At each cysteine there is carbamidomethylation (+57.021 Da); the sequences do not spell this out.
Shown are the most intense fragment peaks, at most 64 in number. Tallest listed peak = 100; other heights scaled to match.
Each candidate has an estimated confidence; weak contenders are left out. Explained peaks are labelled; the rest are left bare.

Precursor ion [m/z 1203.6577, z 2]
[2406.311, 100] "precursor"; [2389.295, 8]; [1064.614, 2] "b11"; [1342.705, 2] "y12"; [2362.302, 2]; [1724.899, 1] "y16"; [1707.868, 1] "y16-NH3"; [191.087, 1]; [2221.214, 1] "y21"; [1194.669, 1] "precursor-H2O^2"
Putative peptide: GKPSALKPAVDEALTRPGTENVR, weak

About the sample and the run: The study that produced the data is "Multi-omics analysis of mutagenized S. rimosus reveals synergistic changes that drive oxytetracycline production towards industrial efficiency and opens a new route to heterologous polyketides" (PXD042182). The sample was taken from Streptomyces rimosus subsp. rimosus. Sample details: material: cells. The proteins underwent trypsin digestion. MS used: Q Exactive HF. Peaks come from MaxQuant's processed lists, in which most multiply charged fragments are given as 1+.